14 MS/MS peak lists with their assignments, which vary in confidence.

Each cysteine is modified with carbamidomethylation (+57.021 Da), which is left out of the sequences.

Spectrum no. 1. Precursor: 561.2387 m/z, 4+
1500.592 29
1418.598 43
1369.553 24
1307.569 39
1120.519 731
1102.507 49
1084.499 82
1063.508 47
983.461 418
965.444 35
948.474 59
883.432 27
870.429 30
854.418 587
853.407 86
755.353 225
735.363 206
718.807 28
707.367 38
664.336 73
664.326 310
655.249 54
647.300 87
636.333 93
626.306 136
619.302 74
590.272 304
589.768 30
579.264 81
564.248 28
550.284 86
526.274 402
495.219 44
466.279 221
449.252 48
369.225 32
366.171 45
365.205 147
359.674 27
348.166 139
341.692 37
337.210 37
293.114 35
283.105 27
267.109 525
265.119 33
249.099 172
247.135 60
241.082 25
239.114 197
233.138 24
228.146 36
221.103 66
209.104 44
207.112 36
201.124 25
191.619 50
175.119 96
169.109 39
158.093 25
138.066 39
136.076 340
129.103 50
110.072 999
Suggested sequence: RAHQGNAYEEDDEHPGM(+15.99)NR (90%)
Labelled peaks: imm(H) at 110.072; imm(Y) at 136.076; y_1-NH3+ at 158.093; y_1+ at 175.119; b_2+ at 228.146; b_4++ at 247.135; a_3+ at 337.210; b_7-NH3++ at 359.674; b_3+ at 365.205; y_5-CH4SO+ at 526.274; b_5+ at 550.284; y_5+ at 590.272; a_6+ at 636.333; b_6-NH3+ at 647.300; b_6+ at 664.326; a_7+ at 707.367; b_7+ at 735.363; b_12-NH3+ at 1369.553

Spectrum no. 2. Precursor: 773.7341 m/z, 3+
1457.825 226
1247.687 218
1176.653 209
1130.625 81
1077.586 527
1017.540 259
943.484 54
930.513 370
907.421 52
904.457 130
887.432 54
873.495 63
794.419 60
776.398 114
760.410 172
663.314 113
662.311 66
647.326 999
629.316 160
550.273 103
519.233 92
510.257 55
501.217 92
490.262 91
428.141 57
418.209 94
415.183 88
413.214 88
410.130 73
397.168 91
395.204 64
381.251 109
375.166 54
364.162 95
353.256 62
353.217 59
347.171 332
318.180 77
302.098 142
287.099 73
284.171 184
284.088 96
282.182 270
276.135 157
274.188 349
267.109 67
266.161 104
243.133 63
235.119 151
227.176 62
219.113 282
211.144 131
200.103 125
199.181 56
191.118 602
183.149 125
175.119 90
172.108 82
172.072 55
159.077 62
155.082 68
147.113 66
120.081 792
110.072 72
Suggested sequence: AFQASNGDAPLAVFGLLPHEHK (99%)
Labelled peaks: imm(H) at 110.072; imm(F) at 120.081; y_1+ at 147.113; int(AS) at 159.077; int(NG) at 172.072; int(QA-CO) at 172.108; int(PL-CO) at 183.149; a_2+ at 191.118; int(LL-CO) at 199.181; int(QA) at 200.103; int(PL) at 211.144; b_2+ at 219.113; int(LL) at 227.176; int(PH) at 235.119; y_2-H2O+ at 266.161; int(HE) at 267.109; int(FQ) at 276.135; int(APL) at 282.182; y_2+ at 284.171; int(NGD) at 287.099; int(AVF) at 318.180; b_3+ at 347.171; int(APLA) at 353.217; int(PHE) at 364.162; int(PLAV) at 381.251; y_3-H2O+ at 395.204; y_3+ at 413.214; b_4+ at 418.209; int(PHEH) at 501.217; y_4+ at 550.273; y_5-H2O+ at 629.316; y_5+ at 647.326; y_6+ at 760.410; y_7+ at 873.495; y_8+ at 930.513; y_9+ at 1077.586; y_10+ at 1176.653; y_11+ at 1247.687; y_13+ at 1457.825

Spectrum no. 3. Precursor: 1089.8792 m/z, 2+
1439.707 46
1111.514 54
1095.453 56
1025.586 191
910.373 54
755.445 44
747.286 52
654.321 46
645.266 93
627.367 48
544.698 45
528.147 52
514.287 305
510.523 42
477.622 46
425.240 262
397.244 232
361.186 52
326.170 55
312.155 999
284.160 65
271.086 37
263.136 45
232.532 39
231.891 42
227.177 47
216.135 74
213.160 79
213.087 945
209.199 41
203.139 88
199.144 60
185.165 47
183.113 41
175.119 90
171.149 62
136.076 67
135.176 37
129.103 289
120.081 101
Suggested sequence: unknown

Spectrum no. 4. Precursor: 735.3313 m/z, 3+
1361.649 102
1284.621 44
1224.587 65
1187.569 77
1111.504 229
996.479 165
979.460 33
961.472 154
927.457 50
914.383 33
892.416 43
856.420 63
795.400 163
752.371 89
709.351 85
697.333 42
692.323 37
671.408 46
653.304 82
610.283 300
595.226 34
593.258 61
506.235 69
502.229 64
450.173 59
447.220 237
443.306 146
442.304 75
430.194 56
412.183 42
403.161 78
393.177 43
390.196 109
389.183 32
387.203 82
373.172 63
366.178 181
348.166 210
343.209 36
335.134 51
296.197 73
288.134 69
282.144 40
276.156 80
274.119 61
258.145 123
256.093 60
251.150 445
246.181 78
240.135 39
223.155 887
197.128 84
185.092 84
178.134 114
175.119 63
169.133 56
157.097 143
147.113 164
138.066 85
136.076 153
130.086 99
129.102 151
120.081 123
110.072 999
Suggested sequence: not identified

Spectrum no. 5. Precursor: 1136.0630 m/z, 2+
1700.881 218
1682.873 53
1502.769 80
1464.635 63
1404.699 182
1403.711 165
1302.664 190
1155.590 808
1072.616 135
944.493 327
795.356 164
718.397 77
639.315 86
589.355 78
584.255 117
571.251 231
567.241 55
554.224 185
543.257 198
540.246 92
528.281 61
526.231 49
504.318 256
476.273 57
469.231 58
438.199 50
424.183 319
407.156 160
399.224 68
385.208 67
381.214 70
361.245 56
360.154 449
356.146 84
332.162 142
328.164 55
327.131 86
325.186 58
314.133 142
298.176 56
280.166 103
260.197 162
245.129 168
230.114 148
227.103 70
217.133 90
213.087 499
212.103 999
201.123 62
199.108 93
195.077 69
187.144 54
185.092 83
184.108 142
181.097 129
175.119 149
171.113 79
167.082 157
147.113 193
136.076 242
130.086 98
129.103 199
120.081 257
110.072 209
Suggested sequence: ALCPETPVDEKNDKDLEGLK (65%); or other (35%)
Labelled peaks: y_1-H2O+ at 129.103; y_1-NH3+ at 130.086; y_1+ at 147.113; y_2+ at 260.197; a_5+ at 543.257; b_5+ at 571.251; y_12+ at 1403.711; y_13+ at 1502.769; y_15-H2O+ at 1682.873; y_15+ at 1700.881

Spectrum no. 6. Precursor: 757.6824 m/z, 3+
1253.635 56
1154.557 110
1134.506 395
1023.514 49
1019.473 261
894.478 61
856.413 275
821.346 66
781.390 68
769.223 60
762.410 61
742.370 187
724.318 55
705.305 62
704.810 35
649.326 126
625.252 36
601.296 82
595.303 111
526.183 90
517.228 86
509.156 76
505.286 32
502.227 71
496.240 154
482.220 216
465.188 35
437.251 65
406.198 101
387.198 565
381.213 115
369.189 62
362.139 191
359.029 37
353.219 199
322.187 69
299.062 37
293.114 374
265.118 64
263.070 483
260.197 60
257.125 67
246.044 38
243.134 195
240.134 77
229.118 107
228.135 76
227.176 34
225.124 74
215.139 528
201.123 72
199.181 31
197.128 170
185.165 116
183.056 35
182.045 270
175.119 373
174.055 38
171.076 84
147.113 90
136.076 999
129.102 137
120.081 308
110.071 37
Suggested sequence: none found

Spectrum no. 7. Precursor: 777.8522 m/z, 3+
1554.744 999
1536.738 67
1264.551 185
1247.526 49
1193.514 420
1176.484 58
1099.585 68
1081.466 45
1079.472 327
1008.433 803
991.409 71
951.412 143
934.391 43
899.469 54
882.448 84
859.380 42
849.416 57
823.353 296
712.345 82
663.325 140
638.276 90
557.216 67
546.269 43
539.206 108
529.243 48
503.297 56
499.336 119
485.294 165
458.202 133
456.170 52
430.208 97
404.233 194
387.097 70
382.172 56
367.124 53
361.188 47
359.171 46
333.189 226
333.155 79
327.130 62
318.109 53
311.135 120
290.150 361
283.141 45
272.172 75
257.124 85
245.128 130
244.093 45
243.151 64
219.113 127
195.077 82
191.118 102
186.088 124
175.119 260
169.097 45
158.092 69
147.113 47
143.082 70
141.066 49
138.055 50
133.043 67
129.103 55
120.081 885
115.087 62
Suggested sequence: unknown

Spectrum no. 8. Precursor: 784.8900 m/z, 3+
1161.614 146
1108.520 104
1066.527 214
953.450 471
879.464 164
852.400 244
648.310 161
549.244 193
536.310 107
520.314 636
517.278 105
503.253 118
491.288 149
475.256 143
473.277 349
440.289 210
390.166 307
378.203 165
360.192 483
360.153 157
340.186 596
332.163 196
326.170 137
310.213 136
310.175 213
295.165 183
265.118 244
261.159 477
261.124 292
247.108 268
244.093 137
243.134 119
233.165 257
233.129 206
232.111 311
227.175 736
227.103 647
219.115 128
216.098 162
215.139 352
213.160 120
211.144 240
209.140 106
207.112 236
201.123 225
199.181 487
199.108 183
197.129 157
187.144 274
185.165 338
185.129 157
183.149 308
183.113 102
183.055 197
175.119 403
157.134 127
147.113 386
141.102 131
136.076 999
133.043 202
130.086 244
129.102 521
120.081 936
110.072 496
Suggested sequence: unknown

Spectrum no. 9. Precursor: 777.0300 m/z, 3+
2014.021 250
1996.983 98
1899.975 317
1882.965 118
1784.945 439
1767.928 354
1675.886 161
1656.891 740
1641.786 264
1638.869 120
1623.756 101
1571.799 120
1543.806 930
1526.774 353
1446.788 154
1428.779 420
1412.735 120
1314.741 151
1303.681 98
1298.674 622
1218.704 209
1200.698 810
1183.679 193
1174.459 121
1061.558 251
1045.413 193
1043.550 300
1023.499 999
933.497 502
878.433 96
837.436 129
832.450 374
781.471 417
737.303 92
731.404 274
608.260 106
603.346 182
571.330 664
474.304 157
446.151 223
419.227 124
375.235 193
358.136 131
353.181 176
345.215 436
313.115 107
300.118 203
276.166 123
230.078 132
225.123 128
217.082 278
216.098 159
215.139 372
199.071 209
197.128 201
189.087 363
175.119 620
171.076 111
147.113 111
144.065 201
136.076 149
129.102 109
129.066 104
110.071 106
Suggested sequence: unassigned

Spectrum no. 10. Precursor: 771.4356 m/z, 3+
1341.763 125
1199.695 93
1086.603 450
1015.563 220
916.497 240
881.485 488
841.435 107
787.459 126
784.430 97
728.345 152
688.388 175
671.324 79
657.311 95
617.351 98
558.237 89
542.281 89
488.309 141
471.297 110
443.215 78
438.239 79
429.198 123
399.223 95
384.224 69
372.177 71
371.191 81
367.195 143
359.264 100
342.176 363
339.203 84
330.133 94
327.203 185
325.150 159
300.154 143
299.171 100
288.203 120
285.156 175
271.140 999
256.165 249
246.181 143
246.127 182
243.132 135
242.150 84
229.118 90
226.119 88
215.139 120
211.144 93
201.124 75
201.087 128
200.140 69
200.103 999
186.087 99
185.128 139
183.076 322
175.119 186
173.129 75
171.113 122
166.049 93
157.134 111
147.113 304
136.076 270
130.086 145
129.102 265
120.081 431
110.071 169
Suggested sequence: unidentified

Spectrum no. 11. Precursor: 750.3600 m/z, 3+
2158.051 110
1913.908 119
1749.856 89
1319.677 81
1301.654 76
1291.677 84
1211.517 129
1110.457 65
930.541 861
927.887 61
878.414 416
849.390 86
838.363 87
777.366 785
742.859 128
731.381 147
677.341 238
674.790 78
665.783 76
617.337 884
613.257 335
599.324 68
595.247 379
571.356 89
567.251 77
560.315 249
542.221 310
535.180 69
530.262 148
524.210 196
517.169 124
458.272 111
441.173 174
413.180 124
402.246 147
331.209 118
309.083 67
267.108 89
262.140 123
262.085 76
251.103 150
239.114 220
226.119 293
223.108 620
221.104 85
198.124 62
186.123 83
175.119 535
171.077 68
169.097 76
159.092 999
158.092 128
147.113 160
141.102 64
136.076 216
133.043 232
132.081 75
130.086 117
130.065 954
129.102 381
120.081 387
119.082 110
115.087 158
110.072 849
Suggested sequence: unidentified

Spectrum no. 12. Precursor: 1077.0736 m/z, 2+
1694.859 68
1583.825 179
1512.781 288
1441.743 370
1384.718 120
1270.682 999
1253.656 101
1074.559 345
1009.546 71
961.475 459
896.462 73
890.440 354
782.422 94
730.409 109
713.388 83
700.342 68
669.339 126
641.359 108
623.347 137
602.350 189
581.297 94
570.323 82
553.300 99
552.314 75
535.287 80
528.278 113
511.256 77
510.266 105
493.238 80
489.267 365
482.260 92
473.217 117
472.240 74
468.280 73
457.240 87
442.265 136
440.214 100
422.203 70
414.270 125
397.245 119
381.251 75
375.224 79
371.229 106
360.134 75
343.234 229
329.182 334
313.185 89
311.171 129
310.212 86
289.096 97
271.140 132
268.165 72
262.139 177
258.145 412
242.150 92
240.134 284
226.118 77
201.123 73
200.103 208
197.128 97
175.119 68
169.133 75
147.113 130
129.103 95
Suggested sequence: unknown

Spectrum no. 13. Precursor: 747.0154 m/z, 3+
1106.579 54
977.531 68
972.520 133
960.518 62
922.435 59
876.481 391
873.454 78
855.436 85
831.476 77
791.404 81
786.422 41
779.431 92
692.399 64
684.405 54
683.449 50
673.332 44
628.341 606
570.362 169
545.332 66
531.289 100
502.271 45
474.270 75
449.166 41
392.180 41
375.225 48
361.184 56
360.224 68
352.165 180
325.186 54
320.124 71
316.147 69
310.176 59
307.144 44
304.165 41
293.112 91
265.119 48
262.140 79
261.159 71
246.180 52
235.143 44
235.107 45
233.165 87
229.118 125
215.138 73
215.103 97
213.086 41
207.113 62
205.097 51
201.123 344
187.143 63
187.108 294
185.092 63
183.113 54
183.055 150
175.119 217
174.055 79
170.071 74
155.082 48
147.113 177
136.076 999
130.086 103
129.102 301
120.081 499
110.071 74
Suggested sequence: no peptide assigned

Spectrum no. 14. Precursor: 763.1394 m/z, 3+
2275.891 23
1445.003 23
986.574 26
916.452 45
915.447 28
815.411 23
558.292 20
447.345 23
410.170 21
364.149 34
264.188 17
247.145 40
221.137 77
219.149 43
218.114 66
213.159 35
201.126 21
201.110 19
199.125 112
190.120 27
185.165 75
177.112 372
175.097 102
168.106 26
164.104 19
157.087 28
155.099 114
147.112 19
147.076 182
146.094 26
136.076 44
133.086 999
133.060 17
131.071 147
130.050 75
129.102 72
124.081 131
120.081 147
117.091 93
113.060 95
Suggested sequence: no reliable match

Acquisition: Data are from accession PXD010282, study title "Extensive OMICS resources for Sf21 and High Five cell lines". Species in the dataset: Spodoptera frugiperda and Trichoplusia ni. The enzyme used for digestion was trypsin. Fragment peaks have been charge-reduced to 1+ wherever their charge could be determined.